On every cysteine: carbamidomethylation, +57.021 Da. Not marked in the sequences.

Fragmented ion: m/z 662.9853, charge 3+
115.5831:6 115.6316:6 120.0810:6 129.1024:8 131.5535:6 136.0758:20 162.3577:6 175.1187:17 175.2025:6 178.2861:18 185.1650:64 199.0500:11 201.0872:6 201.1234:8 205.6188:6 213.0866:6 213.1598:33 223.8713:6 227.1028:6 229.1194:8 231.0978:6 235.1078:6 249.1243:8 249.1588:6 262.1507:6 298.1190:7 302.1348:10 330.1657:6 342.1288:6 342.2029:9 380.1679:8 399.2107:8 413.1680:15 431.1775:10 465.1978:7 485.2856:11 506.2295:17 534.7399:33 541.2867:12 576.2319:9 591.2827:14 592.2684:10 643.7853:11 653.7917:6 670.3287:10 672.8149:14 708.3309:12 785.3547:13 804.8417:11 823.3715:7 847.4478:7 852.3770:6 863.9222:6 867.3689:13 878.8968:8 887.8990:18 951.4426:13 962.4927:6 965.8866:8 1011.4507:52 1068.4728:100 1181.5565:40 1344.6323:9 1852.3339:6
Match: IVETEAYLGPEDEAAHSR
Reliability: firm, 99%
Mods: none
Precursor mass error: +0.5 ppm
Share of listed intensity explained: 72%
Backbone bonds with an ion: 13 of 17
Protein match: DNA-3-methyladenine glycosylase (MPG, P29372)
Species: Homo sapiens
Identified fragments:
m/z 1068.4728: y10
m/z 185.1650: a2
m/z 1011.4507: y9
m/z 1181.5565: y11
m/z 534.7399: y10^2
m/z 213.1598: b2
m/z 136.0758: immonium Y
m/z 887.8990: y16^2
m/z 175.1187: y1
m/z 506.2295: y9^2
m/z 591.2827: y11^2
m/z 672.8149: y12^2
m/z 785.3547: y7
m/z 708.3309: y13^2
m/z 541.2867: y5
m/z 302.1348: int(TEA)
m/z 670.3287: y6
m/z 592.2684: y16^3
m/z 431.1775: int(ETEA)
m/z 1344.6323: y12
m/z 342.2029: b3
m/z 201.1234: int(VE-CO)
m/z 229.1194: int(VE)
m/z 878.8968: y16-H2O^2
m/z 399.2107: y3
m/z 823.3715: y15^2
m/z 465.1978: int(TEAY)
m/z 213.0866: int(ET-H2O)
m/z 231.0978: int(ET)
m/z 235.1078: int(AY)
m/z 262.1507: y2
m/z 342.1288: int(PED)
m/z 330.1657: int(VET)
m/z 201.0872: int(EA)
m/z 227.1028: int(PE)

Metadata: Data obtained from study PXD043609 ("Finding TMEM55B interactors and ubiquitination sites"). In terms of species, the sample is from Homo sapiens. The proteins underwent trypsin digestion. MS/MS on Orbitrap Fusion Lumos, fragmentation by HCD.